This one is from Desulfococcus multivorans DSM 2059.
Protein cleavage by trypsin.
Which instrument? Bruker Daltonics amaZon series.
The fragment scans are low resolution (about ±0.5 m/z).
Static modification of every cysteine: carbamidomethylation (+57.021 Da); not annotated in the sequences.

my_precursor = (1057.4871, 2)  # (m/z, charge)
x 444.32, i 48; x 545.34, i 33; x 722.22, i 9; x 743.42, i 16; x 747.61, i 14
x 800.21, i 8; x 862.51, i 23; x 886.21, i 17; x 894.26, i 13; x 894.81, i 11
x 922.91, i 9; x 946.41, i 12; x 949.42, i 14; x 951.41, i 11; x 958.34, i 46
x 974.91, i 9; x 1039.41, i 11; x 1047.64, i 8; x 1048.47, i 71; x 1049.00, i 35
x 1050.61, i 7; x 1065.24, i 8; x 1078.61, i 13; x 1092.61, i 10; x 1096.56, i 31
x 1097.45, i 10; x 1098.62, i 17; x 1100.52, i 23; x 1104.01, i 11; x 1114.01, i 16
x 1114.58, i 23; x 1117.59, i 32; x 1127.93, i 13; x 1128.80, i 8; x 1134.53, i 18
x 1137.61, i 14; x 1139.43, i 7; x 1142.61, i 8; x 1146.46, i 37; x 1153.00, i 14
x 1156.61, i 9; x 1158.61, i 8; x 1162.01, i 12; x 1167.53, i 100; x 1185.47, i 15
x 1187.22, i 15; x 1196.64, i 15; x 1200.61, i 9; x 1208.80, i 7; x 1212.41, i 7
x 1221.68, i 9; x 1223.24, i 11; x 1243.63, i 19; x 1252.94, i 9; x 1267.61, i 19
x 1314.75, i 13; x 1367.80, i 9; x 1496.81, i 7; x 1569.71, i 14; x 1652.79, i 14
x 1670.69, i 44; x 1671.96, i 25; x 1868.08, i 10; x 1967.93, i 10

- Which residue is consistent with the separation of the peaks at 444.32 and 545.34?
  The spacing comes out at 101.02. That corresponds to threonine (T), residue mass 101.05.

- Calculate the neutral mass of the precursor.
  From (m/z − 1.00728) × 2 we get 2112.960 Da.

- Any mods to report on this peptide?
  No modification to report.

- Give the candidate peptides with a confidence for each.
  VVAGGPMMGFAFSDMATPVTK (0.99)

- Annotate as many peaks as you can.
  444.32 y4 | 545.34 y5 | 743.42 b8 | 747.61 y7 | 800.21 b9 | 862.51 y8 | 894.81 y17++ | 922.91 y18++ | 949.42 y9 | 958.34 y19++ | 1048.47 precursor-H2O++ | 1078.61 y10-H2O | 1096.56 y10 | 1097.45 y10 iso1 | 1137.61 a12 | 1167.53 y11 | 1314.75 y12 | 1367.80 b14 | 1569.71 b16 | 1652.79 b17-H2O | 1670.69 b17 | 1967.93 b20

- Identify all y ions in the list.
  y4, y5, y7, y8, y9, y10, y11, y12, y17, y18 and y19.

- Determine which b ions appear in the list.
  b8, b9, b14, b16, b17 and b20.

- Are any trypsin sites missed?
  Zero.